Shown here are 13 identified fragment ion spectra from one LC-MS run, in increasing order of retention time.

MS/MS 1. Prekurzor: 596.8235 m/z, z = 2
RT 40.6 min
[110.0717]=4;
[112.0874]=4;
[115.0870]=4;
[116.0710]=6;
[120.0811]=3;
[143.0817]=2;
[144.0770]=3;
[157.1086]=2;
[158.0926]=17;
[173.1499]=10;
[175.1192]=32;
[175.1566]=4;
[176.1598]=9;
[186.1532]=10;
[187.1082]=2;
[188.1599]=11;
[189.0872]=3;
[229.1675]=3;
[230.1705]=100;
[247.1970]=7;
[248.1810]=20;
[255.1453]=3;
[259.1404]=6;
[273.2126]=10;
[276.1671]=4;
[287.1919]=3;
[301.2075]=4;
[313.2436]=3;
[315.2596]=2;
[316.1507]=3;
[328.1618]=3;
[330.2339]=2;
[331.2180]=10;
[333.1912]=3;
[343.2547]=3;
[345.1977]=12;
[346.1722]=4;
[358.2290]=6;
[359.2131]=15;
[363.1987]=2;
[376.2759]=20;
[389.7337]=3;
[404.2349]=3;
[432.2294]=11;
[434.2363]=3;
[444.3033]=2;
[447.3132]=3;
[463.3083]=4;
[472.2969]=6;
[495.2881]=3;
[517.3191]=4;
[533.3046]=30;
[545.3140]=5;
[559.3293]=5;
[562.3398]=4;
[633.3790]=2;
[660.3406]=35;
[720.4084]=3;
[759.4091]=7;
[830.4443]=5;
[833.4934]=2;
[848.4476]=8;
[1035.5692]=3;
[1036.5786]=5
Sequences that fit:
1) (tmt)-DSIDVASTR (prob. 0.99)
Error: +2.2 ppm
Peak assignments: intact tag at 230.1705, b4 at 660.3406, y1 at 175.1192, y5 at 533.3046, y1-NH3 at 158.0926, b1 at 345.1977, b2 at 432.2294, y8 at 848.4476, b5 at 759.4091, y2-NH3 at 259.1404, b3 at 545.3140, b6 at 830.4443, y3-NH3 at 346.1722, immonium R-NH3 at 112.0874, a3 at 517.3191, y2 at 276.1671, a2 at 404.2349, y4 at 434.2363, internal SID at 316.1507, y1-H2O at 157.1086, y3 at 363.1987

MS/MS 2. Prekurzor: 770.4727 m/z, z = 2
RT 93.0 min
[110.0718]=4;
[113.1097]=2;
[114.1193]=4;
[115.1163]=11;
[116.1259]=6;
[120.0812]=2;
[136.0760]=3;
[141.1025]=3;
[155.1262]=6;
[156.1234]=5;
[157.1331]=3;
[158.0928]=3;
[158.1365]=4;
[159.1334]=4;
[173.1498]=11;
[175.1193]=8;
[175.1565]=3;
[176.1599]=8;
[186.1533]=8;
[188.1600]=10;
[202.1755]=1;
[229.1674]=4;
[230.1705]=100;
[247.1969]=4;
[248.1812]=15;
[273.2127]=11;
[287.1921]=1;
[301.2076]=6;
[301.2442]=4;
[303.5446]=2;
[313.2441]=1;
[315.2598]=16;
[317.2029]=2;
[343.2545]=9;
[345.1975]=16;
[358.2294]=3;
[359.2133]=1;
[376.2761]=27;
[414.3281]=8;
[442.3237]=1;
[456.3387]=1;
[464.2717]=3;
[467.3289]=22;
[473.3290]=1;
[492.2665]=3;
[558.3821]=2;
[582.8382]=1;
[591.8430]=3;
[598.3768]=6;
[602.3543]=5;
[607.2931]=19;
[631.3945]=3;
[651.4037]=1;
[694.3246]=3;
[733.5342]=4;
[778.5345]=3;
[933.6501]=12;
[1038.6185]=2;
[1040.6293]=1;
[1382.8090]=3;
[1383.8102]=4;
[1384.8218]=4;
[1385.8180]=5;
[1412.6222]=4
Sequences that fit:
1) (tmt)-DFDSLK(tmt)K(tmt) (prob. 0.99)
Error: +2.1 ppm
Peak assignments: intact tag at 230.1705, y1 at 376.2761, y4++ at 467.3289, b3 at 607.2931, b1 at 345.1975, y4 at 933.6501, y6++ at 598.3768, y2 at 733.5342, b2 at 492.2665, a2 at 464.2717, b4 at 694.3246, internal SLK(tmt) at 558.3821, a1 at 317.2029, immonium F at 120.0812, b6++ at 582.8382

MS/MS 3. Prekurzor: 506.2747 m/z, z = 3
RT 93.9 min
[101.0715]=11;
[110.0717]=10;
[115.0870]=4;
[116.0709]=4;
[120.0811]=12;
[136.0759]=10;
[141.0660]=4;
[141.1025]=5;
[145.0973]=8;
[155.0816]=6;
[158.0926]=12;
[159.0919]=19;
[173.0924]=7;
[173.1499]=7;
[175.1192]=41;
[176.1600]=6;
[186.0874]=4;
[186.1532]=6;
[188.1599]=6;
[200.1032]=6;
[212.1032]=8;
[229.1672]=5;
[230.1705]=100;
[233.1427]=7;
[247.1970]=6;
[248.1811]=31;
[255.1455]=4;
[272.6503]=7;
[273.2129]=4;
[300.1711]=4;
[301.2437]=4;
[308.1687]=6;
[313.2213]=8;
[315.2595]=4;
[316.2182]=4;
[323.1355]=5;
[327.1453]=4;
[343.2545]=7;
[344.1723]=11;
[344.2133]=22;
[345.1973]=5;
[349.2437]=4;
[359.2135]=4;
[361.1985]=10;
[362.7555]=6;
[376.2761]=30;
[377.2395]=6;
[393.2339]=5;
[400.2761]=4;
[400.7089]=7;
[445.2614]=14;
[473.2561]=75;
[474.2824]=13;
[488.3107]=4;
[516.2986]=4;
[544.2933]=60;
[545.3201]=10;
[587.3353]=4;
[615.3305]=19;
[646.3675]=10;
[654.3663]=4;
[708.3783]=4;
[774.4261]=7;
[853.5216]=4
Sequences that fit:
1) (tmt)-NEAAQGATALWR (prob. 0.99)
Error: +1.7 ppm
Peak assignments: intact tag at 230.1705, b2 at 473.2561, b3 at 544.2933, y1 at 175.1192, b1 at 344.2133, immonium W at 159.0919, b4 at 615.3305, a2 at 445.2614, y3 at 474.2824, y1-NH3 at 158.0926, y2-NH3 at 344.1723, immonium Q at 101.0715, y2 at 361.1985, y4 at 545.3201, y5 at 646.3675, internal AT-CO at 145.0973, internal AT at 173.0924, y7 at 774.4261, internal AT-H2O at 155.0816, internal AQ at 200.1032, a3 at 516.2986, internal QG at 186.0874, internal LW at 300.1711, a4 at 587.3353, a1 at 316.2182

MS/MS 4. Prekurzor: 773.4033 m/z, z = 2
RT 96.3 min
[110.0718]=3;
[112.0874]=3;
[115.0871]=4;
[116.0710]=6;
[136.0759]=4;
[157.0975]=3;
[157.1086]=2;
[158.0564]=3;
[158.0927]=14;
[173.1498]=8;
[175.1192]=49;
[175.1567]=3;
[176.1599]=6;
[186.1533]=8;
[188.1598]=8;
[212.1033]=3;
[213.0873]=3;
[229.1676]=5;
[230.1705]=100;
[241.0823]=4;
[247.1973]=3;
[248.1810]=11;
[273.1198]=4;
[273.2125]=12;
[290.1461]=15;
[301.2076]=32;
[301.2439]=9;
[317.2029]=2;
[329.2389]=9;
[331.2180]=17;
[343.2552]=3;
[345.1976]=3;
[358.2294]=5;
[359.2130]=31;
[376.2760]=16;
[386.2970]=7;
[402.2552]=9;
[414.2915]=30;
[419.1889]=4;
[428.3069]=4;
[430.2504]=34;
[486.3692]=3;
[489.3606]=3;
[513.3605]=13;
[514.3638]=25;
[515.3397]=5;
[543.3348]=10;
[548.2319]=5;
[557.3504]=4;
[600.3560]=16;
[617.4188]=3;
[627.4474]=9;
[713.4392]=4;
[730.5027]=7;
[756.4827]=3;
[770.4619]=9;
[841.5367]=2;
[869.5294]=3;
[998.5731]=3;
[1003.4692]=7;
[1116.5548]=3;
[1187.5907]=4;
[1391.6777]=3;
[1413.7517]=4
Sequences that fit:
1) (tmt)-EAIGLGVEEEDR (prob. 0.99)
Error: +2.3 ppm
Peak assignments: intact tag at 230.1705, y1 at 175.1192, b2 at 430.2504, b1 at 359.2130, a1 at 331.2180, b4 at 600.3560, y2 at 290.1461, y1-NH3 at 158.0927, b3 at 543.3348, a2 at 402.2552, b6 at 770.4619, y9 at 1003.4692, y4 at 548.2319, a3 at 515.3397, b5 at 713.4392, y2-NH3 at 273.1198, y11 at 1187.5907, y3 at 419.1889, b7 at 869.5294, immonium R-NH3 at 112.0874, b8 at 998.5731, y10 at 1116.5548, y1-H2O at 157.1086, a7 at 841.5367

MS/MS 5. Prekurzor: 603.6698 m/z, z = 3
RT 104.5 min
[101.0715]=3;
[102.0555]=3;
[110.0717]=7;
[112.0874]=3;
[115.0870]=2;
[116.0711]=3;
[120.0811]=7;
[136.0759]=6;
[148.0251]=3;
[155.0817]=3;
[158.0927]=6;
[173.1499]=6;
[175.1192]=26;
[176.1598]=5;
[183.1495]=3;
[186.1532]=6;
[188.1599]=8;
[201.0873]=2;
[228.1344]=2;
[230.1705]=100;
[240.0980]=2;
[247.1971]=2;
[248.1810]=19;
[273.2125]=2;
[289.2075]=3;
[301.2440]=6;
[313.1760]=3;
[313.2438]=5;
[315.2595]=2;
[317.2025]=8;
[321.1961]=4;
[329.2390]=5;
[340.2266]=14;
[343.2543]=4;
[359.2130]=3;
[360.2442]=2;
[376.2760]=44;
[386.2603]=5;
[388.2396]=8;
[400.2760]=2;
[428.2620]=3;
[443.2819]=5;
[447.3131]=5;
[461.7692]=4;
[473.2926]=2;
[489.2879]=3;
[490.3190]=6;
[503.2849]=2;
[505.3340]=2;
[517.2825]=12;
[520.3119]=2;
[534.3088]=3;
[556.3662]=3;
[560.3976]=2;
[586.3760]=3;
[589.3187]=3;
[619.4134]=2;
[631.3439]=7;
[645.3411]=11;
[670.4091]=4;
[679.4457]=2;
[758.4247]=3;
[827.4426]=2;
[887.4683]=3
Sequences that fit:
1) (tmt)-SAEQLEQDFK(tmt)R (prob. 0.99)
Error: +2.3 ppm
Peak assignments: intact tag at 230.1705, y1 at 175.1192, y3++ at 340.2266, b3 at 517.2825, b4 at 645.3411, b1 at 317.2025, b2 at 388.2396, immonium F at 120.0811, y1-NH3 at 158.0927, y5++ at 461.7692, a3 at 489.2879, b6 at 887.4683, b5 at 758.4247, immonium Q at 101.0715, a1 at 289.2075, immonium R-NH3 at 112.0874, immonium E at 102.0555, a2 at 360.2442, y3 at 679.4457

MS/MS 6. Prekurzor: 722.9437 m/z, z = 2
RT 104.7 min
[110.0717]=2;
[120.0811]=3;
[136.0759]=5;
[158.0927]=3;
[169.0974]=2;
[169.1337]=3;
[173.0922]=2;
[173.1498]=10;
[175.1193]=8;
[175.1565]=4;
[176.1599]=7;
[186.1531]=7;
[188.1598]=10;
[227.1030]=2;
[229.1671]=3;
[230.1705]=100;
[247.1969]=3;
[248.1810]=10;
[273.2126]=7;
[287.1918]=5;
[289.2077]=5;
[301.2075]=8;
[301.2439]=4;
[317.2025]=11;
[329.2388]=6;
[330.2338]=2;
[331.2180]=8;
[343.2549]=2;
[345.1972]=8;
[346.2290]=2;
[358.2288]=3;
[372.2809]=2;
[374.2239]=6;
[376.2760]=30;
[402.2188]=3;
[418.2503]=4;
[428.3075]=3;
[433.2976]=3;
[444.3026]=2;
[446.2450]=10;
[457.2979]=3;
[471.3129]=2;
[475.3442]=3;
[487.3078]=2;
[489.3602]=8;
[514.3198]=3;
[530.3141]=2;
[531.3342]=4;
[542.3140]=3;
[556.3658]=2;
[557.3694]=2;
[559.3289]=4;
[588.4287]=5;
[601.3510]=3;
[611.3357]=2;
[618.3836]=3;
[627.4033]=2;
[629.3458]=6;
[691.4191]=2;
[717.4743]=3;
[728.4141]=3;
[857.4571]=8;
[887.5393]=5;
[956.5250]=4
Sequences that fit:
1) (tmt)-SGPASVEVLK(tmt) (prob. 0.99)
Error: +1.8 ppm
Peak assignments: intact tag at 230.1705, y1 at 376.2760, b1 at 317.2025, y2 at 489.3602, b7 at 857.4571, b2 at 374.2239, b5 at 629.3458, y3 at 588.4287, a1 at 289.2077, b8 at 956.5250, a4 at 514.3198, a5 at 601.3510, b4 at 542.3140, y4 at 717.4743, b6 at 728.4141, b5-H2O at 611.3357, a2 at 346.2290

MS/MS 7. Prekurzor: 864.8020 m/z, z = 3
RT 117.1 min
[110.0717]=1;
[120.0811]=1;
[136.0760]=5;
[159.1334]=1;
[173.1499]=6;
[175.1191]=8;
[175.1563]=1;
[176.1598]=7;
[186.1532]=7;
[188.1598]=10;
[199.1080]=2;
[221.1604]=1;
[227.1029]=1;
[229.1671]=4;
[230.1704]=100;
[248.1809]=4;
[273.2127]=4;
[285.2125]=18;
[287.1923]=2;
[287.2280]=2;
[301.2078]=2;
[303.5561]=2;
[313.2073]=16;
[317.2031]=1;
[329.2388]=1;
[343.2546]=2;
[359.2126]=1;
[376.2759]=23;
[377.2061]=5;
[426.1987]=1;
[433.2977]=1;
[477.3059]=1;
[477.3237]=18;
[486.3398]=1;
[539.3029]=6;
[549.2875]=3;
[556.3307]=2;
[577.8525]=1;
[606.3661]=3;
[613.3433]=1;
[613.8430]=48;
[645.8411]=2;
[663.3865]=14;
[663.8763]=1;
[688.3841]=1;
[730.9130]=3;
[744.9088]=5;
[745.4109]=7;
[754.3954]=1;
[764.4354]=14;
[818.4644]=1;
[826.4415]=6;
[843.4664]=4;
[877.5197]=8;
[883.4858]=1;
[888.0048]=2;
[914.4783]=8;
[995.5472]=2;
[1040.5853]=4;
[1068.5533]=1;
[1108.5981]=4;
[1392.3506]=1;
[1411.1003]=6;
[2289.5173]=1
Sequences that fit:
1) (tmt)-M(ox)PESQK(tmt)DVYYITGETK(tmt) (prob. 0.99)
Error: +3.1 ppm
Peak assignments: intact tag at 230.1704, y1 at 376.2759, y2 at 477.3237, y5 at 764.4354, y4 at 663.3865, internal PESQK(tmt)D at 914.4783, y6 at 877.5197, b3-CH4SO at 539.3029, immonium Y at 136.0760, b1 at 377.2061, precursor-CH4SO+++ at 843.4664, y15++ at 1108.5981, y7 at 1040.5853, y3 at 606.3661, y13++ at 995.5472, y11++ at 888.0048, b7++ at 645.8411, b5-CH4SO at 754.3954, internal SQK(tmt)D at 688.3841

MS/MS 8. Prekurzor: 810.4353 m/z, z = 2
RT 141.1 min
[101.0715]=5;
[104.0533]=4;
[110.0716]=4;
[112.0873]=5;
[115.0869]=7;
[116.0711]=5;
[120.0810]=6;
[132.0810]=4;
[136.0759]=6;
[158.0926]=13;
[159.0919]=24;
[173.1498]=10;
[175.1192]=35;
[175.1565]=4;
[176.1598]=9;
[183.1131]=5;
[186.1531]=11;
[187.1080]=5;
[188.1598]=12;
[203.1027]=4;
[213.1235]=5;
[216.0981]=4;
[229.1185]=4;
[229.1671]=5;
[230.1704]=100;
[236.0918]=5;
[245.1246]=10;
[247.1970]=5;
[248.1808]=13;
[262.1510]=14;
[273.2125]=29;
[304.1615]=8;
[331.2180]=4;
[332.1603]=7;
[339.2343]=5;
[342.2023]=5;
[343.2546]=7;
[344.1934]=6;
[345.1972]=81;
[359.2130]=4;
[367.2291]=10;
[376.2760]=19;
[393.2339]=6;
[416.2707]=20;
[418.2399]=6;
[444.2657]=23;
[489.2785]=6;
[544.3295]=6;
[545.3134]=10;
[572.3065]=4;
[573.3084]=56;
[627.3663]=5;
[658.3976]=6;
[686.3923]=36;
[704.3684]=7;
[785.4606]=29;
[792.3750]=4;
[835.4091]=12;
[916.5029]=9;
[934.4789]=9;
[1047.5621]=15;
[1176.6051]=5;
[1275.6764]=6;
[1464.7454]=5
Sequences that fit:
1) (tmt)-DVELVMSQAGVSR (prob. 0.99)
Error: +0.6 ppm
Peak assignments: intact tag at 230.1704, b1 at 345.1972, b3 at 573.3084, b4 at 686.3923, y1 at 175.1192, b5 at 785.4606, b2 at 444.2657, a2 at 416.2707, y10 at 1047.5621, y2 at 262.1510, y1-NH3 at 158.0926, y8 at 835.4091, y2-NH3 at 245.1246, a3 at 545.3134, b6 at 916.5029, y9 at 934.4789, y7 at 704.3684, a4 at 658.3976, y5 at 489.2785, y4 at 418.2399, y12 at 1275.6764, y3-NH3 at 344.1934, y11 at 1176.6051, internal VS at 187.1080, immonium R-NH3 at 112.0873, internal VEL at 342.2023, immonium Q at 101.0715, internal SQ at 216.0981, internal VE at 229.1185, immonium M at 104.0533

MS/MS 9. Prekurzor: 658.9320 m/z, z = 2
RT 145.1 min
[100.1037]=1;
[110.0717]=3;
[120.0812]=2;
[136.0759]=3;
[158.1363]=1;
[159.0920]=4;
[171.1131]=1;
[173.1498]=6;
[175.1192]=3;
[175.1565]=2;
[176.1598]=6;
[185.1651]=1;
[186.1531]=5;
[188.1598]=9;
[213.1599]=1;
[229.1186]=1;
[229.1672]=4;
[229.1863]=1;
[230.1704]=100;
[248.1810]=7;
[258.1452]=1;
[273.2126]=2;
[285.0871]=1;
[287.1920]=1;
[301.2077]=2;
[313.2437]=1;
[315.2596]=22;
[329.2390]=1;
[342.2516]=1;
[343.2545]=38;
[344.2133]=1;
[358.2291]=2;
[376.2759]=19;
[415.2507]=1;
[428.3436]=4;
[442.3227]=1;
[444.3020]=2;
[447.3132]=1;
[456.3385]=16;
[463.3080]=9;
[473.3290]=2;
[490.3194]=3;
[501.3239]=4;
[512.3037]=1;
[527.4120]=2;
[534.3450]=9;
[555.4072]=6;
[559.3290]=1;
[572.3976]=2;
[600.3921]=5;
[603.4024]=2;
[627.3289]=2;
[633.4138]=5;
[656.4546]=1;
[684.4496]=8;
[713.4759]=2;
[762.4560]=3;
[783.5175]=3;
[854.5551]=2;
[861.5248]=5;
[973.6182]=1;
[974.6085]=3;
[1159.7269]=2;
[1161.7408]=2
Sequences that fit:
1) (tmt)-LIVEVASK(tmt) (prob. 0.99)
Error: +1.0 ppm
Peak assignments: intact tag at 230.1704, b1 at 343.2545, a1 at 315.2596, y1 at 376.2759, b2 at 456.3385, y2 at 463.3080, y3 at 534.3450, b4 at 684.4496, b3 at 555.4072, y6 at 861.5248, y4 at 633.4138, a2 at 428.3436, b5 at 783.5175, y5 at 762.4560, y7 at 974.6085, b6 at 854.5551, a3 at 527.4120, internal VA at 171.1131, a4 at 656.4546, internal VE at 229.1186, internal IV-CO at 185.1651, internal VAS at 258.1452, internal IV at 213.1599

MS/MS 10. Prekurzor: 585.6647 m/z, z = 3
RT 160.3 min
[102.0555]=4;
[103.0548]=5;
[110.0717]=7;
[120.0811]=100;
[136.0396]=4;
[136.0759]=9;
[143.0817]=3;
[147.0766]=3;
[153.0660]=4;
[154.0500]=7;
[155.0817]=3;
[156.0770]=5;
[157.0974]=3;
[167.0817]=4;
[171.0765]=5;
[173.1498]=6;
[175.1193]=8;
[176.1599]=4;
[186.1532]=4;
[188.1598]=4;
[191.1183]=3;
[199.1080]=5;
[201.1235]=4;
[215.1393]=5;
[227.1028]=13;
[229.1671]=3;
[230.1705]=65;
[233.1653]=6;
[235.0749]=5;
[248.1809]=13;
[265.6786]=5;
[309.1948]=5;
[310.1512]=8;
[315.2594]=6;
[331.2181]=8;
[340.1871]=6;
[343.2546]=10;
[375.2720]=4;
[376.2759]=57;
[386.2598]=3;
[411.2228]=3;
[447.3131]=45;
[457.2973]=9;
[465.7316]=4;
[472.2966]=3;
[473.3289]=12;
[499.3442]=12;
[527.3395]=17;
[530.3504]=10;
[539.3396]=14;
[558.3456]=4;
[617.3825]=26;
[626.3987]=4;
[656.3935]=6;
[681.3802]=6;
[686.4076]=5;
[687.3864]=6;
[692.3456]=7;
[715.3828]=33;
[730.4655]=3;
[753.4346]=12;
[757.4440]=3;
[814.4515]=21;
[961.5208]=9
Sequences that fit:
1) (tmt)-INEEVFISM(ox)AK(tmt) (prob. 0.99)
Error: +1.9 ppm
Peak assignments: immonium F at 120.0811, intact tag at 230.1705, y1 at 376.2759, y2 at 447.3131, b4 at 715.3828, y4-CH4SO at 617.3825, b5 at 814.4515, b1 at 343.2546, y3-CH4SO at 530.3504, b2 at 457.2973, b6 at 961.5208, y4 at 681.3802, a4 at 687.3864, a1 at 315.2594, internal SM(ox) at 235.0749, immonium E at 102.0555, internal IS at 201.1235, a3 at 558.3456, y5-CH4SO at 730.4655

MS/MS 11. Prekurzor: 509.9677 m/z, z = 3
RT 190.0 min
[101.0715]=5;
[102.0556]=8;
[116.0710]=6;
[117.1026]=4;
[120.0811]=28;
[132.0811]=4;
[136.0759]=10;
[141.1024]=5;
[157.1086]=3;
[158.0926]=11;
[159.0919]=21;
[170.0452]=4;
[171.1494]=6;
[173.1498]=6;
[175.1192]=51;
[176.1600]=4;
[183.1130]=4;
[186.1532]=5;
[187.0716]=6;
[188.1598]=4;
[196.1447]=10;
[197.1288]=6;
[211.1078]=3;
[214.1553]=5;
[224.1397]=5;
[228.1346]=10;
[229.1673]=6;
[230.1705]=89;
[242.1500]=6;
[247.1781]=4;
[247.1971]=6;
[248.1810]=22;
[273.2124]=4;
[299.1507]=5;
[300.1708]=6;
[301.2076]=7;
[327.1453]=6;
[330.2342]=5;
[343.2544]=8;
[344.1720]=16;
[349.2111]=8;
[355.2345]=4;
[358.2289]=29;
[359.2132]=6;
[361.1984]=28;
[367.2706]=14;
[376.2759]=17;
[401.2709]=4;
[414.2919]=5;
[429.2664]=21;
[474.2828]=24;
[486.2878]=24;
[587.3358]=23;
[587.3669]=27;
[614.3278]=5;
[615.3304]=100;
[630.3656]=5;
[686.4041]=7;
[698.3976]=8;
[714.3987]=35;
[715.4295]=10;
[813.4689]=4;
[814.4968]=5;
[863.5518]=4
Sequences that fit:
1) (tmt)-QAGEVVQLLWR (prob. 0.99)
Error: +2.7 ppm
Peak assignments: b4 at 615.3304, intact tag at 230.1705, y1 at 175.1192, b5 at 714.3987, b1 at 358.2289, y2 at 361.1984, y4 at 587.3669, y3 at 474.2828, b3 at 486.2878, a4 at 587.3358, immonium W at 159.0919, b2 at 429.2664, y2-NH3 at 344.1720, y1-NH3 at 158.0926, y5 at 715.4295, internal VQ at 228.1346, y5-NH3 at 698.3976, immonium E at 102.0556, a5 at 686.4041, internal LW at 300.1708, internal QL at 242.1500, internal GE at 187.0716, immonium Q at 101.0715, a1 at 330.2342, y6 at 814.4968, internal QL-CO at 214.1553, a2 at 401.2709, internal QLL at 355.2345, b6 at 813.4689, y1-H2O at 157.1086

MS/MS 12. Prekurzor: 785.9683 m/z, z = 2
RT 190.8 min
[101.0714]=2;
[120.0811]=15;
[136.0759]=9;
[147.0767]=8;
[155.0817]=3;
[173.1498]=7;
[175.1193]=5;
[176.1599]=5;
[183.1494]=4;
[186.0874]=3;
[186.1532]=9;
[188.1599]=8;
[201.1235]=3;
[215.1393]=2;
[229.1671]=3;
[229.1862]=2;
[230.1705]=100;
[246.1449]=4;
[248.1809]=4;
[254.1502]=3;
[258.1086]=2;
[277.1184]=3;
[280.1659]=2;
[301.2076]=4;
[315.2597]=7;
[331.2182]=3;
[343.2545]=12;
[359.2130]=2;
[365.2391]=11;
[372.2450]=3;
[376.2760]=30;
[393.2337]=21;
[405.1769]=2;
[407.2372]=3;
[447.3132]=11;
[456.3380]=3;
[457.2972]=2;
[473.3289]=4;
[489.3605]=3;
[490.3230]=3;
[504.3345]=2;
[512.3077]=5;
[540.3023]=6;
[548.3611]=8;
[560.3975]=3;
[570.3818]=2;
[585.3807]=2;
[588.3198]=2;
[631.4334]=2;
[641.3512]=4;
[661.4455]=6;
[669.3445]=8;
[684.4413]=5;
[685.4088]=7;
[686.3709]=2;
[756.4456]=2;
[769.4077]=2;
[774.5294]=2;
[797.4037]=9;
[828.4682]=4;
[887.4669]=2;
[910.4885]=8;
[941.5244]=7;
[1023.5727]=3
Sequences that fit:
1) (tmt)-YFEQLLTAK(tmt) (prob. 0.99)
Error: +3.1 ppm
Peak assignments: intact tag at 230.1705, y1 at 376.2760, b1 at 393.2337, immonium F at 120.0811, a1 at 365.2391, y2 at 447.3132, immonium Y at 136.0759, b4 at 797.4037, b3 at 669.3445, b5 at 910.4885, y3 at 548.3611, y4 at 661.4455, b2 at 540.3023, a2 at 512.3077, a3 at 641.3512, b6 at 1023.5727, internal FEQ at 405.1769, y5 at 774.5294, a4 at 769.4077, immonium Q at 101.0714

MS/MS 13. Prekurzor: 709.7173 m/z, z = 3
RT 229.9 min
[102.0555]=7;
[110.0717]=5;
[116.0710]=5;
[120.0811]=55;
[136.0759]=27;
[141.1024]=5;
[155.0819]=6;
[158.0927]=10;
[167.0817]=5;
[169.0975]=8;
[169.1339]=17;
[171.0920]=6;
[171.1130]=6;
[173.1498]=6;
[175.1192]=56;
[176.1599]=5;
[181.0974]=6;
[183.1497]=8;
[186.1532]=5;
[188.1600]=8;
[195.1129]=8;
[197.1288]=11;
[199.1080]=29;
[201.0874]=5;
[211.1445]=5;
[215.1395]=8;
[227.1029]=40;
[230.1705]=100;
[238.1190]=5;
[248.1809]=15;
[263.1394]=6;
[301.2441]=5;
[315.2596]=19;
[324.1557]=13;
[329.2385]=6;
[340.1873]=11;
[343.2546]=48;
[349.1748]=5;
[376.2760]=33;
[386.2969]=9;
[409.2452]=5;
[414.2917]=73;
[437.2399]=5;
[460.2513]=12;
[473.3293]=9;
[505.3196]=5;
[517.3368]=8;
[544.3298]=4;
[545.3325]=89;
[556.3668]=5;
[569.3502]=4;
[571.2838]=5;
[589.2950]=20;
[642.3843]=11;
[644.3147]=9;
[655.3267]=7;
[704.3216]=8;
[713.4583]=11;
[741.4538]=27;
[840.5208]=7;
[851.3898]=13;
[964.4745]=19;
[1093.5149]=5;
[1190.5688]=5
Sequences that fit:
1) (tmt)-LAMPVVPPELFDEAVDR (prob. 0.99)
Error: +0.8 ppm
Peak assignments: intact tag at 230.1705, b3 at 545.3325, b2 at 414.2917, y1 at 175.1192, immonium F at 120.0811, b1 at 343.2546, internal PE at 227.1029, internal PE-CO at 199.1080, b5 at 741.4538, y5 at 589.2950, a1 at 315.2596, y8 at 964.4745, internal PV-CO at 169.1339, internal PPE at 324.1557, y7 at 851.3898, y4 at 460.2513, a5 at 713.4583, internal PV at 197.1288, internal PEL at 340.1873, b4 at 642.3843, y1-NH3 at 158.0927, y11++ at 644.3147, a2 at 386.2969, y6 at 704.3216, y3++ at 195.1129, a3 at 517.3368, b6 at 840.5208, immonium E at 102.0555, internal AV at 171.1130, y5-H2O at 571.2838, y10 at 1190.5688, y9 at 1093.5149, internal PPEL at 437.2399, internal EA at 201.0874

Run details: The sample is from Emiliania huxleyi. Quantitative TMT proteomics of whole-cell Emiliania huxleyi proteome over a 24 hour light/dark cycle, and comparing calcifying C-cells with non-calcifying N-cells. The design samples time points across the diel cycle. Protein cleavage by trypsin. Acquired on Q Exactive HF with HCD.